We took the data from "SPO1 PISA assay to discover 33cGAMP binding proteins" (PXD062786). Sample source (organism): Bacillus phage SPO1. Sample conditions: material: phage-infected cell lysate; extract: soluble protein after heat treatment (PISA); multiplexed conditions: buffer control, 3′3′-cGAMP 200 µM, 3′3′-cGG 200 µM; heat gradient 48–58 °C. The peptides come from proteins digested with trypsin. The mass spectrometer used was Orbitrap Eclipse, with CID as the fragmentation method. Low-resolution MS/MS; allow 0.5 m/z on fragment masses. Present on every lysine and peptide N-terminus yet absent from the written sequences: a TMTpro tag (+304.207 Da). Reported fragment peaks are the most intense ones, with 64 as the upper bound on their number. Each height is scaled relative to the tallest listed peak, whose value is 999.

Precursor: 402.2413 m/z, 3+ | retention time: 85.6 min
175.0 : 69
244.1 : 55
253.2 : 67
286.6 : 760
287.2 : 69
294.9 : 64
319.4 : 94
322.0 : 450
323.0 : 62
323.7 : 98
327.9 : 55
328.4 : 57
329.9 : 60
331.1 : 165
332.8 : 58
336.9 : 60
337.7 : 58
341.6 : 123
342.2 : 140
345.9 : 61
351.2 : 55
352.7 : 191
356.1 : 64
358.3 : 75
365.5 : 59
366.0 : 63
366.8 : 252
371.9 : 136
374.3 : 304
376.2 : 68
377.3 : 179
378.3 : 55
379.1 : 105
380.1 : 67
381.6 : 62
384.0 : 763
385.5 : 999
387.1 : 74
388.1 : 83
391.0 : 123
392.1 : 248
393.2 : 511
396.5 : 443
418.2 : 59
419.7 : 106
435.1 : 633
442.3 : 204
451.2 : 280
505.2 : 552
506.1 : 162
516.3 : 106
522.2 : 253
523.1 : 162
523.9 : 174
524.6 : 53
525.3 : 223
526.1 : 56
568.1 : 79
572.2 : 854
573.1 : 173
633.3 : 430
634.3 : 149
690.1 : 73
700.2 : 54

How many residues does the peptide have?
It has 7 residues.

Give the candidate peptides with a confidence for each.
SLQHLFR
Reliability: firm, 99%
Runners-up: none

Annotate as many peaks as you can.
b(4)^2+ = 385.5, y(4) = 572.2, y(4)^2+ = 286.6, y(3) = 435.1, b(2) = 505.2, y(2) = 322.0, prec-H2O^3+ = 396.5, b(3) = 633.3, b(1) = 392.1, b(5)^2+ = 442.3, y(4) iso1 = 573.1, b(2) iso1 = 506.1, b(3) iso1 = 634.3, y(1) = 175.0, y(3)-NH3 = 418.2, y(5) = 700.2

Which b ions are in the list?
b1, b2, b3, b4 and b5.